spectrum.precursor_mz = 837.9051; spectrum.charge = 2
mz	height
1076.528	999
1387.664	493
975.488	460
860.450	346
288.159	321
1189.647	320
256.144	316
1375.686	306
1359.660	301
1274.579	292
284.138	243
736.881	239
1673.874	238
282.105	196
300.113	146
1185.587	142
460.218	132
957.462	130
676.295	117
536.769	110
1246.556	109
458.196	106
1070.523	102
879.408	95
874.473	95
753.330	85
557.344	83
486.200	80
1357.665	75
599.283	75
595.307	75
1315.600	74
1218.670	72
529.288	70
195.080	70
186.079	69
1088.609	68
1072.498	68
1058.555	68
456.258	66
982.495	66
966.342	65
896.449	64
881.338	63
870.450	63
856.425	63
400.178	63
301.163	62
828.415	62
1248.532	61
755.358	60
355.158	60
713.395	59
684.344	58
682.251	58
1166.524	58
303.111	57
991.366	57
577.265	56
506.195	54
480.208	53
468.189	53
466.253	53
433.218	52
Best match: DSPWITDSTDRIPAT 99%
Mods: none; Molecular formula: C72H111N19O27; Monoisotopic mass: 1673.7897 Da; Explained intensity: 64%; Backbone bonds with an ion: 9 of 14; From protein: CD44 antigen (CD44, P16070); Residues: 208-222; Taxon: Homo sapiens; Observed mass: 1673.796 Da; Order not fixed by the main ion series: D1-S2, S8-D10, P13-T15
Interpreted peaks:
mz,ion
256.144,internal-PW-CO
282.105,b3-H2O
284.138,internal-PW
288.159,y3
300.113,b3
460.218,internal-STDR
468.189,b4-H2O
486.200,b4
557.344,y5
595.307,y11(2+)
599.283,b5
736.881,y13(2+)
860.450,y8
957.462,y9-H2O
975.488,y9
1076.528,y10
1189.647,y11
1274.579,b11
1357.665,y12-H2O
1359.660,a12
1375.686,y12
1387.664,b12

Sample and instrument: Source organism: Homo sapiens. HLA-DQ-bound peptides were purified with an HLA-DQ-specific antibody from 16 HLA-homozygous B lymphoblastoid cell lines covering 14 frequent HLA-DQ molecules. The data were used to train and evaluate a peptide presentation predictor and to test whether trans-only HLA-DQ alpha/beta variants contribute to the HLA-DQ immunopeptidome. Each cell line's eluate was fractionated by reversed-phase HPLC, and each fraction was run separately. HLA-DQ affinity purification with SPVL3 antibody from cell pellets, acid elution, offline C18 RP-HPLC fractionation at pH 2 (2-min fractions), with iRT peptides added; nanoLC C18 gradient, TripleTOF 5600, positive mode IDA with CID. Sample conditions: run type: fraction series; strain: IHW09093; material: HLA-homozygous B lymphoblastoid cells; medium: RPMI with 15% fetal bovine serum and sodium pyruvate; extract: HLA-DQ-bound peptides (SPVL3 antibody affinity eluate); fraction: RP-HPLC fraction 21. No enzymatic digestion preceded the measurement of these peptides. Instrument = TripleTOF 5600.